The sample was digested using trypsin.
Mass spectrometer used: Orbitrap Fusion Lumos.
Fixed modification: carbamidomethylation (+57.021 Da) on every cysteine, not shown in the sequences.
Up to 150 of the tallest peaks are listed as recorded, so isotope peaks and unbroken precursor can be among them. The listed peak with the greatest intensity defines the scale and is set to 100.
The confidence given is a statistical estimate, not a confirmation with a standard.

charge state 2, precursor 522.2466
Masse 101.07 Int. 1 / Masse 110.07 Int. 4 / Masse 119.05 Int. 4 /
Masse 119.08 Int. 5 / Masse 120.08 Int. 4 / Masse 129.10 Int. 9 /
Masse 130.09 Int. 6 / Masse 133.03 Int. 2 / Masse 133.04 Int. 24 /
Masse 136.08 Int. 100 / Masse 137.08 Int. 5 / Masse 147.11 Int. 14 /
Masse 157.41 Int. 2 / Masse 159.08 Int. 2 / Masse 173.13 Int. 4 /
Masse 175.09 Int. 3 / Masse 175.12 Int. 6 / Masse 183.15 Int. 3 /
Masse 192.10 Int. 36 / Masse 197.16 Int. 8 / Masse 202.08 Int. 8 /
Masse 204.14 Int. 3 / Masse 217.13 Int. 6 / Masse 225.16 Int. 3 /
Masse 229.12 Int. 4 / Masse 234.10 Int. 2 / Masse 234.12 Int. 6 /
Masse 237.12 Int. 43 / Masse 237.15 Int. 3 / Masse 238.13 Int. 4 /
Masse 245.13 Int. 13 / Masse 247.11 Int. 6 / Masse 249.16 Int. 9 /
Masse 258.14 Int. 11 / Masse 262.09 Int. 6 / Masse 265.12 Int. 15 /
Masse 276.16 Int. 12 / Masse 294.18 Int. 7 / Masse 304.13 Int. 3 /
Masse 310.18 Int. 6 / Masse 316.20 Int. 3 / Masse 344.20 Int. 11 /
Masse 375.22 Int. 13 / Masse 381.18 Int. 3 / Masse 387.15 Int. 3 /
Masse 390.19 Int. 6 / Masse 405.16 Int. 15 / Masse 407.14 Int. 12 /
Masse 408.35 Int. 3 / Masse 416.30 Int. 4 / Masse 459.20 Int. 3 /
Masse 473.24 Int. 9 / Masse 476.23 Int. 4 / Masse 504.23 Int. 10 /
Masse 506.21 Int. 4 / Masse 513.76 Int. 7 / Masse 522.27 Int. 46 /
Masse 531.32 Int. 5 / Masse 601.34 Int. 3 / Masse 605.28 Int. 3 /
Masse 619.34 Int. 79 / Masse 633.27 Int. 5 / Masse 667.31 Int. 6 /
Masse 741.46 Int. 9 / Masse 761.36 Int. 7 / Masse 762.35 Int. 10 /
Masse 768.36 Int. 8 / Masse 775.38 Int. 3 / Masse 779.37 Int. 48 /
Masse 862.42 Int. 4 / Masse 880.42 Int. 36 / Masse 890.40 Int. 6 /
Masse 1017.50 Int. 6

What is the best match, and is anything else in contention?
YTCPFVEK
How sure: high, 99%
Also possible: none close

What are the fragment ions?
147.11 -> y1, 276.16 -> y2, 375.22 -> y3, 619.34 -> y5, 310.18 -> y5++, 779.37 -> y6, 390.19 -> y6++, 880.42 -> y7, 265.12 -> b2, 129.10 -> y1-H2O, 130.09 -> y1-NH3, 258.14 -> y2-H2O, 601.34 -> y5-H2O, 761.36 -> y6-H2O, 762.35 -> y6-NH3, 381.18 -> y6-H2O++, 247.11 -> b2-H2O, 407.14 -> b3-H2O, 237.12 -> a2, 217.13 -> int. PF-CO, 229.12 -> int. VE, 245.13 -> int. PF, 262.09 -> int. TC, 344.20 -> int. PFV, 405.16 -> int. CPF, 473.24 -> int. PFVE, 504.23 -> int. CPFV, 506.21 -> int. TCPF, 120.08 -> F immonium, 133.04 -> C(cam) immonium, 136.08 -> Y immonium, 137.08 -> Y immonium 13C, 238.13 -> a2 13C

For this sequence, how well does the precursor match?
Theoretical m/z = 522.2470, thus error = -0.7 ppm.

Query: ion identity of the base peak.
At m/z 136.08: Y immonium, corresponding to the immonium ion of tyrosine.

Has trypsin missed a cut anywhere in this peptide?
No, none.

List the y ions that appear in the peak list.
y1, y2, y3, y5, y6 and y7.